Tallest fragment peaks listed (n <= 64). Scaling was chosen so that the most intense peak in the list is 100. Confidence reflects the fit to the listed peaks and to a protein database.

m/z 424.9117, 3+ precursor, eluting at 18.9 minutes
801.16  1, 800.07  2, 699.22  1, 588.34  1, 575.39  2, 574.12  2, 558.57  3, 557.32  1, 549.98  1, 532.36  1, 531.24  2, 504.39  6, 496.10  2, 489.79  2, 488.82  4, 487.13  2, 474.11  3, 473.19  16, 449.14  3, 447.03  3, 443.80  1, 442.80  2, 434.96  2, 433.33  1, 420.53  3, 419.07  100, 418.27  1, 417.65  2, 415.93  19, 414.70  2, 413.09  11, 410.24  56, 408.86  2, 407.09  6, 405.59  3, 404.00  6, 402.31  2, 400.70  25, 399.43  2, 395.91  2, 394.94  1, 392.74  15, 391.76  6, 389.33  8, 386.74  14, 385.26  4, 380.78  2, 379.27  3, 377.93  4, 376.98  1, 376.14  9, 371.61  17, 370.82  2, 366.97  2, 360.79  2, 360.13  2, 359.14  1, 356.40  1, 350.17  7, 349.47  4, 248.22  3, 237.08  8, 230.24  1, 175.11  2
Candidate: [TMT6plex]-NETEPPK[TMT6plex] [40%]
Neutral mass: 1271.713 Da
Assigned peaks: p-H2O 3+ at 419.07, y5 2+ or b5 2+ at 400.70, y2 or b2 at 473.19, y1 at 376.14, y2 2+ or b2 2+ at 237.08, y4 2+ at 350.17, b6 2+ at 449.14, y1 M+1 at 376.98

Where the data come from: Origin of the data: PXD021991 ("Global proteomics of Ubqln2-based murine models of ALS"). Species listed for the study: Homo sapiens and Mus musculus. The sample: material: hippocampus; tmt channels: Ubqln2 knockout and wild type littermates mixed; method: TMT10-plex SPS-MS3, Orbitrap Fusion; fraction: 8. Protease: trypsin. Fragmentation by CID. The fragment scans are low resolution (about ±0.5 m/z).